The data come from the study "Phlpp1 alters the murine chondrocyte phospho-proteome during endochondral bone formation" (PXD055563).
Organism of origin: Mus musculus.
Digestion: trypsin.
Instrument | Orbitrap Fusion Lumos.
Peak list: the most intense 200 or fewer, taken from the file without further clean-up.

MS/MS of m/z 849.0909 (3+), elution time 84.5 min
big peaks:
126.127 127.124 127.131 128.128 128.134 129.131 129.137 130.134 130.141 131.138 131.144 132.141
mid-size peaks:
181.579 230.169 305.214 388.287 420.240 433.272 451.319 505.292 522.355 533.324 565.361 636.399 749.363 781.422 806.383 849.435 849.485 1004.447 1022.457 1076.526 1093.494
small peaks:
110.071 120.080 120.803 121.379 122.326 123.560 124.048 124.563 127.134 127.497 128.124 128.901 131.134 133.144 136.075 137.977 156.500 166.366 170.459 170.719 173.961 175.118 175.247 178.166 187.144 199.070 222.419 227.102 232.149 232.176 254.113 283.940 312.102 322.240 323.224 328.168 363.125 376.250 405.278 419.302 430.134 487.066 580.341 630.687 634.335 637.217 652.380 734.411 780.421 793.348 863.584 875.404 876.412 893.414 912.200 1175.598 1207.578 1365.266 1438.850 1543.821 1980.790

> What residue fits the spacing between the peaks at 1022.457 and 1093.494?
Gap: 71.037 | Match: alanine (A) | Residue mass: 71.037

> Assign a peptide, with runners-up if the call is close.
1. [+304.2071]-AEEN[+0.9840]GSEALMTLDDQANK[+304.2071]: 99%

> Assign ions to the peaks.
126.13 tag reporter
127.12 tag reporter
127.13 tag reporter
127.13 tag reporter
128.12 tag reporter
128.13 tag reporter
128.13 tag reporter
129.13 tag reporter
129.14 tag reporter
130.13 tag reporter
130.14 tag reporter
131.13 tag reporter
131.14 tag reporter
131.14 tag reporter
132.14 tag reporter
133.14 tag reporter
305.21 tag ion
376.25 b_1
451.32 y_1
505.29 b_2
565.36 y_2
634.34 b_3
636.40 y_3
749.36 b_4
806.38 b_5
875.40 b_6-H2O
876.41 b_6-H2O M+1
893.41 b_6
1004.45 b_7-H2O
1022.46 b_7
1093.49 b_8

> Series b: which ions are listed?
b1, b2, b3, b4, b5, b6, b7 and b8.

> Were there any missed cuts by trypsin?
Zero missed sites.

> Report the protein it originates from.
Disabled homolog 2 (Dab2, P98078), residues 188 to 205.

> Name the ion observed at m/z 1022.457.
What appears at m/z 1022.457 is b_7, namely the first 7 residues (AEENGSE), charge 1+.